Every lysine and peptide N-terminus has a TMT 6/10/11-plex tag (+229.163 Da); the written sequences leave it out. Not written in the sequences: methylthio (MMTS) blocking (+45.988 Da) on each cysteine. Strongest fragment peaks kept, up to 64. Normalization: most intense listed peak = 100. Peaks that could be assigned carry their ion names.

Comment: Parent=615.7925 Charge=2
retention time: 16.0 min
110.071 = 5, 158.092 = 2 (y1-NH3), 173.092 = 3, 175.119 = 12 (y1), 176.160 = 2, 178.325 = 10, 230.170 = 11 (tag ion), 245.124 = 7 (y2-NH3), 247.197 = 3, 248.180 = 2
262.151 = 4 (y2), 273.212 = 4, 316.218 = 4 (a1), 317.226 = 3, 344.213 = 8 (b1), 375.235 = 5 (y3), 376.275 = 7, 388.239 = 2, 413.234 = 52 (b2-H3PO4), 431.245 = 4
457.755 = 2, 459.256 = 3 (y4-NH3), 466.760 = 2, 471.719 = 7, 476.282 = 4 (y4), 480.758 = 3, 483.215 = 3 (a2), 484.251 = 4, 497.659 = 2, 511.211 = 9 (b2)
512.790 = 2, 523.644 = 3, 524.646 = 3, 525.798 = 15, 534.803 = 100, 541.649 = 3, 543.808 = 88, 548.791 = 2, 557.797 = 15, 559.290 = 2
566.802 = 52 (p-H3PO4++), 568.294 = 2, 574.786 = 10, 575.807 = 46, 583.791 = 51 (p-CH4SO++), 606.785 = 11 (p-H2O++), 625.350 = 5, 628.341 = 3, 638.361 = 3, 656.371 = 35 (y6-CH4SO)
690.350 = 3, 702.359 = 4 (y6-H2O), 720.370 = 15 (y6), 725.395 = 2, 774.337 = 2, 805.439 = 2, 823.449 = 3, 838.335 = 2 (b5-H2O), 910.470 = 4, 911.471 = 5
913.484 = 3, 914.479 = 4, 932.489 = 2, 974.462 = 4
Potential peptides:
#1 NS[Phospho]PM[Oxidation]TISR [0.99]
Formula: C44[13C]4H85N13[15N]O19PS
Monoisotopic mass: 1229.5678 Da
Intensity explained: 42%
Backbone bonds with an ion: 6 of 7
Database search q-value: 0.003
Protein match: Telomeric repeat-binding factor 2 (Terf2, O35144)
Position in protein: 398-405
Protein's organism: Mus musculus
Observed mass: 1229.570 Da
Stretches of unproven order: P3-M4

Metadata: Organism of origin: Mus musculus. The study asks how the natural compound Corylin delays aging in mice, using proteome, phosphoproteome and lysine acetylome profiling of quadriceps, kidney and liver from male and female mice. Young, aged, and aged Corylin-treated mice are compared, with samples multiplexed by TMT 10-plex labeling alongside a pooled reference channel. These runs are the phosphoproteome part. The sample: strain: C57BL/6J; material: quadriceps muscle; extract: TiO2 phosphopeptide enrichment (acetyl-lysine flow-through); sex: male; mixed groups: young, aged, aged + Corylin, pooled reference. Peptides were generated by digestion with trypsin. Recorded on Orbitrap Fusion Lumos.